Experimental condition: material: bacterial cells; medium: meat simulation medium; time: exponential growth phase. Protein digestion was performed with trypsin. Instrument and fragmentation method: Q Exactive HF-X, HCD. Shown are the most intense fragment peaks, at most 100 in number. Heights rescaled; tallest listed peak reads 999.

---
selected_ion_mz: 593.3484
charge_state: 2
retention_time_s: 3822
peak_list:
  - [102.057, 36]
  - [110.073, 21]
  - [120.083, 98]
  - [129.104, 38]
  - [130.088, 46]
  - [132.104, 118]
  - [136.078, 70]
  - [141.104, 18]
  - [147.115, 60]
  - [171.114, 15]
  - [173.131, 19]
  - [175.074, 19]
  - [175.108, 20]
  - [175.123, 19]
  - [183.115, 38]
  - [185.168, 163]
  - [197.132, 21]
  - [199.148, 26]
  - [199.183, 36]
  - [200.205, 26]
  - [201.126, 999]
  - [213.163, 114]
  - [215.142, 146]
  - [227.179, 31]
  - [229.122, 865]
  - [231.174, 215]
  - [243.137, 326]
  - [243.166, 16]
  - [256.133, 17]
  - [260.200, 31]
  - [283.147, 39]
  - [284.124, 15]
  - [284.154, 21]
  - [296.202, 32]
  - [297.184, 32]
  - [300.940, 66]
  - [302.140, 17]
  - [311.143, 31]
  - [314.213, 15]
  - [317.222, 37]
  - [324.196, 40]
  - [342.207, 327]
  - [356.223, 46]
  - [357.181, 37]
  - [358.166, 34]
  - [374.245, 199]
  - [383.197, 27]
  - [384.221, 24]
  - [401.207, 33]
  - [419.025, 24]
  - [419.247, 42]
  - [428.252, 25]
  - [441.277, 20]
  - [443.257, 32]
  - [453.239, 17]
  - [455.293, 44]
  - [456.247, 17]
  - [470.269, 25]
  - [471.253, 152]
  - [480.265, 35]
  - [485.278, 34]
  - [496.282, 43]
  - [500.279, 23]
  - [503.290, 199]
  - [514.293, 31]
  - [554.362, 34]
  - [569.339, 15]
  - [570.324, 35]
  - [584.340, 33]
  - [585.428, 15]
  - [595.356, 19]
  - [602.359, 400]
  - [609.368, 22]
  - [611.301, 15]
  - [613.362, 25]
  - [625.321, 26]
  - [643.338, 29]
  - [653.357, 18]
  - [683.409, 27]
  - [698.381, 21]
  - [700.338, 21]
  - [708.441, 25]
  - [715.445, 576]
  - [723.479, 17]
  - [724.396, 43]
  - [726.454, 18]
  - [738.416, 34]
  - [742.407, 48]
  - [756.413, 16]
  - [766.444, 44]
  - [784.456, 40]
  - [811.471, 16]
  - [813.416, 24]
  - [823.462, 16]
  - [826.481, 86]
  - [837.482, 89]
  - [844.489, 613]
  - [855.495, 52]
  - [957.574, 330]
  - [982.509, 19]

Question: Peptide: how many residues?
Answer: The peptide is 11 residues long.

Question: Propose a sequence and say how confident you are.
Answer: DLLEIVEGGLK - 99%

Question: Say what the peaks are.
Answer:
m/z 147.115: y1 +K
m/z 260.200: y2 +L
m/z 317.222: y3 +G
m/z 374.245: y4 +G
m/z 503.290: y5 +E
m/z 602.359: y6 +V
m/z 715.445: y7 +I
m/z 844.489: y8 +E
m/z 957.574: y9 +L
m/z 229.122: b2 +DL
m/z 342.207: b3 +L
m/z 471.253: b4 +E
m/z 584.340: b5 +I
m/z 683.409: b6 +V
m/z 129.104: y1-H2O
m/z 130.088: y1-NH3
m/z 485.278: y5-H2O
m/z 826.481: y8-H2O
m/z 324.196: b3-H2O
m/z 453.239: b4-H2O
m/z 201.126: a2
m/z 314.213: a3
m/z 443.257: a4
m/z 171.114: int(GL)
m/z 185.168: int(IV-CO)
m/z 199.183: int(LL-CO)
m/z 213.163: int(IV)
m/z 215.142: int(LE-CO)
m/z 227.179: int(LL)
m/z 243.137: int(LE)
m/z 356.223: int(LLE)
m/z 357.181: int(EGGL)
m/z 455.293: int(LEIV)
m/z 102.057: immonium E

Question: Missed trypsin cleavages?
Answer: None present.